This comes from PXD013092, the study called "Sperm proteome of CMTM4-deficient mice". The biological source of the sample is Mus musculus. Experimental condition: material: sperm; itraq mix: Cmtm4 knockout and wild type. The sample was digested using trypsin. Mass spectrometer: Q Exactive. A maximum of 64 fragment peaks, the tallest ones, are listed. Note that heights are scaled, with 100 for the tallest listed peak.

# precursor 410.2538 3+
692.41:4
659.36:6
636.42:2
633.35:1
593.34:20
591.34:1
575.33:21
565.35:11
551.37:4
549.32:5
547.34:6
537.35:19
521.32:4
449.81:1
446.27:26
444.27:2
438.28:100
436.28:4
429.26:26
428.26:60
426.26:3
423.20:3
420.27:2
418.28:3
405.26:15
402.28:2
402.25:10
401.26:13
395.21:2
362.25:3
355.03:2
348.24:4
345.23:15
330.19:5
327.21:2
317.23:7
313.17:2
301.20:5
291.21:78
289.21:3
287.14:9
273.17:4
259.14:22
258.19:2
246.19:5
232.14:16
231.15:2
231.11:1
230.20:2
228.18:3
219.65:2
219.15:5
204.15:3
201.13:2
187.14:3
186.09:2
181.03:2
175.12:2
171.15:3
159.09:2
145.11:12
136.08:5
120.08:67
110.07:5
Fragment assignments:
ion	m/z
y1 +K(itraq4)	291.21
y2 +F	438.28
y2++	219.65
y3 +V	537.35
y4 +V	636.42
b1 +(itraq4)-S	232.14
b2 +I	345.23
b3 +T	446.27
b4 +F	593.34
b5 +V	692.41
y2-H2O	420.27
b2-H2O	327.21
b3-H2O	428.26
b4-H2O	575.33
a1	204.15
a2	317.23
a3	418.28
a4	565.35
imm F	120.08
intact tag	145.11
Candidate: (itraq4)-SITFVVFK(itraq4), 99%
Modifications: an iTRAQ 4-plex tag on the N-terminus and an iTRAQ 4-plex tag on K8; Formula: C55[13C]6H97N11[15N]2O13; Theoretical neutral mass: 1227.7471 Da; Mass error: -6.1 ppm; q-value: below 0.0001; Protein: Carnitine O-palmitoyltransferase 1, liver isoform (Cpt1a, P97742); Protein positions: 456-463; Species: Mus musculus; Stretches of unproven order: none